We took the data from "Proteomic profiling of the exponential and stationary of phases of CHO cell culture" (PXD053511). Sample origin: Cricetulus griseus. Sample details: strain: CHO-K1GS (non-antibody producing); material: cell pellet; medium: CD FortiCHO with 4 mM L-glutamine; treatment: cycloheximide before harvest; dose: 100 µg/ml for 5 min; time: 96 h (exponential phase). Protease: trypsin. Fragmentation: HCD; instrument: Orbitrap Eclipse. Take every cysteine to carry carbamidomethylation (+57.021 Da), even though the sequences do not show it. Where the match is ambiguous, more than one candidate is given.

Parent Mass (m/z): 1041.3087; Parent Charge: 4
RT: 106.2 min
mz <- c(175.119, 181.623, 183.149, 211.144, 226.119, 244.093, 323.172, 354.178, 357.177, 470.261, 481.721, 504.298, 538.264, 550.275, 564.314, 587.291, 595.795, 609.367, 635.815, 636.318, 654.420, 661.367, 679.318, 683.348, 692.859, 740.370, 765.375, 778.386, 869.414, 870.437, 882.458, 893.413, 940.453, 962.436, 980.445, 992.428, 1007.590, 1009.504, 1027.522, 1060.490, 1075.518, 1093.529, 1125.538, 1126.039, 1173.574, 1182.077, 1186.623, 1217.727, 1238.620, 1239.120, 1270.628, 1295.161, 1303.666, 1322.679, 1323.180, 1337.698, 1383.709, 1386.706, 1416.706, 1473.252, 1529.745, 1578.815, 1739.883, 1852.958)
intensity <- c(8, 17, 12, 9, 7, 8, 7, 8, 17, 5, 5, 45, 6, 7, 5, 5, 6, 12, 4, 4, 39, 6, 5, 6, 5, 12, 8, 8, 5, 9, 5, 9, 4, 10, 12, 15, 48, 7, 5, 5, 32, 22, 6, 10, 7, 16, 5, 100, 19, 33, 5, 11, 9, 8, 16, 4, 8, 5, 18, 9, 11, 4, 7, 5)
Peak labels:
* 654.42 = y6+
* 1007.59 = y10+
* 504.30 = y10++
* 1217.73 = y12+
* 609.37 = y12++
* 550.28 = b5+
* 679.32 = b6+
* 778.39 = b7+
* 893.41 = b8+
* 980.45 = b9+
* 1093.53 = b10+
* 595.80 = b11++
* 1303.67 = b12+
* 1125.54 = b21++
* 1182.08 = b22++
* 1238.62 = b23++
* 1295.16 = b24++
* 1416.71 = b26++
* 1473.25 = b27++
* 962.44 = b9-H2O+
* 481.72 = b9-H2O++
* 1075.52 = b10-H2O+
* 538.26 = b10-H2O++
* 183.15 = internal-IP-CO
* 211.14 = internal-IP
* 226.12 = internal-QP
* 244.09 = internal-QD
* 323.17 = internal-QPP
* 354.18 = internal-PGAQ
* 357.18 = internal-IQD
* 470.26 = internal-LIQD
* 564.31 = internal-PLPGAQ
* 1126.04 = b21++ isotope
* 1239.12 = b23++ isotope
Best hit: NAQHVEVDSIPLPDMPHAPSNILIQDIPLPGAQPPSILK
Match probability: 0.90
PTMs: none; Explained intensity: 73%; Bond coverage: 16 of 38; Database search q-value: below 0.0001